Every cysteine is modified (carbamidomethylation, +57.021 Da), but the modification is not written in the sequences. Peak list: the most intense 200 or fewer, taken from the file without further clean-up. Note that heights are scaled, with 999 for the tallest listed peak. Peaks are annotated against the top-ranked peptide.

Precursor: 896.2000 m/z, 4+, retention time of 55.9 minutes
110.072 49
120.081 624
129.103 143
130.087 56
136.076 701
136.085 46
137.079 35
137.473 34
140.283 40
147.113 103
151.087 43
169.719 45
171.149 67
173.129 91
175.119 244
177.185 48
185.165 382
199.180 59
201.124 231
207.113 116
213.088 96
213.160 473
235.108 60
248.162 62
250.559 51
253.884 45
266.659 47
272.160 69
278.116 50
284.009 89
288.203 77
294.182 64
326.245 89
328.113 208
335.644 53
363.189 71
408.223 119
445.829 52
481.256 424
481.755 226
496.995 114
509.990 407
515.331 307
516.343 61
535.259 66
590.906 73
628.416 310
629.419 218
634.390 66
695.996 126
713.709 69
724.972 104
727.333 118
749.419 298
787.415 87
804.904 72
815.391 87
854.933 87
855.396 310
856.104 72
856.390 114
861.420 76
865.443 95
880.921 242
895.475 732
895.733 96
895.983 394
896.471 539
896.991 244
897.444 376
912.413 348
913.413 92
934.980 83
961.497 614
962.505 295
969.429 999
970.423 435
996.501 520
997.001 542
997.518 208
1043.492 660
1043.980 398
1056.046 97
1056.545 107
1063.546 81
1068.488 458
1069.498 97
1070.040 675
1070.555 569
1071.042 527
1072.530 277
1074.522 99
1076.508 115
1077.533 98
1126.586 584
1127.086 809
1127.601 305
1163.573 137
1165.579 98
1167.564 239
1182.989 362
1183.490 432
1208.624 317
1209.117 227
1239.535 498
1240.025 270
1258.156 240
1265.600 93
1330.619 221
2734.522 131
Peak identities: y1+ +K 147.113, y2+ +T 248.162, y3+ +D 363.189, y6+ +SNY 727.333, y7+ +Q 855.396, y8+ +G 912.413, y9+ +G 969.429, y10+ +V 1068.488, y11+ +V 1167.564, y12+ +Y 1330.619, y32+++ 1165.579, b2+ +SL 201.124, b3+ +A 272.160, b15++ 804.904, b19++ 996.501, b20++ +F 1070.040, b20+++ 713.709, b21++ +L 1126.586, y1-H2O+ 129.103, y1-NH3+ 130.087, y20-H2O++ 1070.555, a2+ 173.129, int(VI-CO) 185.165, int(VI) 213.160, int(NY) 278.116, imm H 110.072, imm F 120.081, imm Y 136.076, imm Y isotope 137.079, y8+ isotope 913.413, y9+ isotope 970.423, b19++ isotope 997.001, y10+ isotope 1069.498, b21++ isotope 1127.086
What it could be:
#1 SLAPMDAPRYQHGIAVIGNFLYVVGGQSNYDTK, probability 0.99
Modifications: none
Mass error: -1.8 ppm
Share of listed intensity explained: 42%
Precursor neutral mass: 3580.771 Da
Residues whose order the peaks leave open: P4-A15, V16-N19, S28-Y30

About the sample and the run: Source organism: Homo sapiens. The protease used was trypsin. Ion dissociation was performed by HCD.